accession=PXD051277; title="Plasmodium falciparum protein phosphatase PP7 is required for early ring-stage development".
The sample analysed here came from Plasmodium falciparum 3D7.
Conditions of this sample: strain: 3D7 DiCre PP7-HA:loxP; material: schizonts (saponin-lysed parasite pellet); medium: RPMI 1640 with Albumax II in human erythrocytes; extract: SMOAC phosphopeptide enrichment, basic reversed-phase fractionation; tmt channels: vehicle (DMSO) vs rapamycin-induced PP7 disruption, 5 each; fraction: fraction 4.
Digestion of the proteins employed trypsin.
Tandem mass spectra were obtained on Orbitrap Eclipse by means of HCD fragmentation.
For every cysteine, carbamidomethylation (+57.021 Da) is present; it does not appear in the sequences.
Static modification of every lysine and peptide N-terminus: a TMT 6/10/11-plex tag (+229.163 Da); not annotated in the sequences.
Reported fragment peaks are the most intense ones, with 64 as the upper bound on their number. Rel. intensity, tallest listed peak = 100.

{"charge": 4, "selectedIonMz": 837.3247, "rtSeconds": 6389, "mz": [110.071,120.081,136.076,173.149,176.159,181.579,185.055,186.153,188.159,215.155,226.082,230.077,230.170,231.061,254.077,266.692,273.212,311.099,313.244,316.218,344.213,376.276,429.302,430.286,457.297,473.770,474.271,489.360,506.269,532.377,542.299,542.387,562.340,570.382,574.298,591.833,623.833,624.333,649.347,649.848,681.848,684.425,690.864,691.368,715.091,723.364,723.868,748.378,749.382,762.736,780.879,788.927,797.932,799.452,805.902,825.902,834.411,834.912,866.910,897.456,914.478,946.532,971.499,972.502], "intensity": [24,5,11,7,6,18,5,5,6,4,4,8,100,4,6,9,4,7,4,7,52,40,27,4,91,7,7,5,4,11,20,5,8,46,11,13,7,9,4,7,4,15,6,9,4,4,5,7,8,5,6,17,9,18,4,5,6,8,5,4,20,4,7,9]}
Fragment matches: 376.276: y1, 532.377: y2, 266.692: y2^2, 344.213: b1, 457.297: b2, 570.382: b3, 684.425: b4, 799.452: b5, 914.478: b6, 971.499: b7, 574.298: y7-H3PO4^2, 623.833: y8-H3PO4^2, 897.456: b6-NH3, 316.218: a1, 429.302: a2, 542.387: a3, 230.077: int(ND), 231.061: int(DD), 110.071: imm. H, 120.081: imm. F, 230.170: whole tag, 624.333: y8-H3PO4^2 M+1
Peptide call: NILNDDGS(ph)S(ph)DGNDT(ph)DVHS(ph)M(ox)FDRK - probable, 90%
Monoisotopic mass: 3345.2742 Da; Matched intensity: 64%; Bond coverage: 9 of 22; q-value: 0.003; Source protein: cAMP-dependent protein kinase regulatory subunit (PF3D7_1223100, Q7KQK0); Neutral mass: 3345.270 Da